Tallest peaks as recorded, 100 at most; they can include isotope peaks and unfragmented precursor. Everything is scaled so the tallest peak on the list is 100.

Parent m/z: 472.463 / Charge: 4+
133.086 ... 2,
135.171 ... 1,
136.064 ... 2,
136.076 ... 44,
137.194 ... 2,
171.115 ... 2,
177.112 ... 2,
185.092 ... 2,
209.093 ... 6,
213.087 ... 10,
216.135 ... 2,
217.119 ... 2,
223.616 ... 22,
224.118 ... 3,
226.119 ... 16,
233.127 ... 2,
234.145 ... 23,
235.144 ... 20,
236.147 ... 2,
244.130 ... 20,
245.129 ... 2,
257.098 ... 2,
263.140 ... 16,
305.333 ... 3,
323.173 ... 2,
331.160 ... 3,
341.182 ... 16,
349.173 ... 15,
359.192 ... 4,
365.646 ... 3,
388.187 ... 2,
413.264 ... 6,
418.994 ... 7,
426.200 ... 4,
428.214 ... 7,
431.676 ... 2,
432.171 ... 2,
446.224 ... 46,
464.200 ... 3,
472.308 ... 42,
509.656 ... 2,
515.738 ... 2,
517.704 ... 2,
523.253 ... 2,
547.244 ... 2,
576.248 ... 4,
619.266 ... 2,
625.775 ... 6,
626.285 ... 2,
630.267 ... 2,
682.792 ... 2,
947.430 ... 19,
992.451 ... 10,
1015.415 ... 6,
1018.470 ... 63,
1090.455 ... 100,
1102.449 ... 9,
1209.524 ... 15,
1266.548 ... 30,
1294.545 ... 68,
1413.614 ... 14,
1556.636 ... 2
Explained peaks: 234.145 [y2+ +KS], 349.173 [y3+ +D], 446.224 [y4+ +P], 223.616 [y4++], 682.792 [y12++], 263.140 [b2+ +YV], 426.200 [b3+ +Y], 523.253 [b4+ +P], 1090.455 [b9+], 1294.545 [b11+ +FG], 216.135 [y2-H2O+], 217.119 [y2-NH3+], 331.160 [y3-H2O+], 428.214 [y4-H2O+], 1102.449 [y10-H2O+], 245.129 [b2-H2O+], 235.144 [a2+], 1266.548 [a11+], 185.092 [internal-PD-CO], 213.087 [internal-PD], 244.130 [internal-DK], 341.182 [internal-PDK], 136.076 [imm(Y)], 224.118 [y4++ iso1], 236.147 [a2+ iso1]
Ranking:
1. YVYPPFGIDFGFPDKS with a calcium ion in place of two protons (+37.947 Da); the site is not settled, 0.90
Protein match: NADP-dependent oxidoreductase domain-containing protein (BJF96_g9469, A0A2J8DSQ4); Residues: 297-312

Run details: Organism of origin: Verticillium dahliae JR2. Experimental condition: strain: JR2; material: mycelium; medium: simulated xylem medium; time: 2 days; extract: GFP pull-down eluate. Protease: trypsin. Instrument of acquisition: Q Exactive HF. Where isotope peaks gave a fragment's charge, it was converted to its singly charged m/z.